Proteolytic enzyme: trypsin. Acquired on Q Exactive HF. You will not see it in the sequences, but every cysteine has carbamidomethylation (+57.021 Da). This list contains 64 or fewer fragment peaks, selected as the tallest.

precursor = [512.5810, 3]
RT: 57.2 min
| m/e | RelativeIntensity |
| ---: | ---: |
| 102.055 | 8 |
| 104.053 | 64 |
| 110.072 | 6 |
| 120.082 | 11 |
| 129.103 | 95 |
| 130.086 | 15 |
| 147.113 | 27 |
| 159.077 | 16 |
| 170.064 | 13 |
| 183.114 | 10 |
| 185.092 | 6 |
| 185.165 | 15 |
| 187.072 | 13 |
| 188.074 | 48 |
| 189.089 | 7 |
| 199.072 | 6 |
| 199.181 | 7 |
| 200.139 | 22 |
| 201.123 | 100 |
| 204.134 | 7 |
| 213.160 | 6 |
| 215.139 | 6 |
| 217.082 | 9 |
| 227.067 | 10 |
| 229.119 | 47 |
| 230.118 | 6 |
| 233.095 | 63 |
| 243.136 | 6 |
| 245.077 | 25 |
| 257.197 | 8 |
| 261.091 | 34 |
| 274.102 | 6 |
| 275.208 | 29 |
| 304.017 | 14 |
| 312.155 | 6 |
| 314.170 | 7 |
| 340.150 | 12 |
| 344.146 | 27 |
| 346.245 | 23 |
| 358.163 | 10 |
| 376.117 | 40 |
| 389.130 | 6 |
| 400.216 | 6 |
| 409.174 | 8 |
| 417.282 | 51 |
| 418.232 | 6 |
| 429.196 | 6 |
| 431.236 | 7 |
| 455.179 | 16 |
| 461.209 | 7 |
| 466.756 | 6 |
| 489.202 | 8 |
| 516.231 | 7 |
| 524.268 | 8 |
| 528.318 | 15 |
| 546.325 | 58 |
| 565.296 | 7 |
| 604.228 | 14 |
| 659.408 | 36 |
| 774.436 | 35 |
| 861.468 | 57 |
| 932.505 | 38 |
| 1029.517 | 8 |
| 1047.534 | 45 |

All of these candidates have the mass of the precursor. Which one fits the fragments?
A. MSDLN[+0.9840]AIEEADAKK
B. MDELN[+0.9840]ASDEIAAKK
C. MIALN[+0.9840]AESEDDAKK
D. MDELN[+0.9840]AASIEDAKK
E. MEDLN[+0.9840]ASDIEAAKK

Choose E, MEDLN[+0.9840]ASDIEAAKK.

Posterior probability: 0.99
Annotation:
147.113	y1
275.208	y2
346.245	y3
417.282	y4
546.325	y5
659.408	y6
774.436	y7
861.468	y8
431.236	y8(2+)
932.505	y9
466.756	y9(2+)
1047.534	y10
524.268	y10(2+)
261.091	b2
376.117	b3
489.202	b4
604.228	b5
129.103	y1-18
130.086	y1-17
257.197	y2-18
528.318	y5-18
1029.517	y10-18
233.095	a2
461.209	a4
159.077	AS internal
187.072	N[+0.9840]A internal
200.139	AK internal
201.123	DL-28 internal
215.139	IE-28 internal
217.082	ED-28 internal
227.067	ED-18 internal
229.119	DL internal
243.136	IE internal
245.077	ED internal
274.102	N[+0.9840]AS internal
314.170	IEA internal
340.150	EDL-18 internal
344.146	DLN[+0.9840] internal
358.163	EDL internal
389.130	N[+0.9840]ASD internal
400.216	EAAK internal
429.196	DIEA internal
102.055	imm. E
104.053	imm. M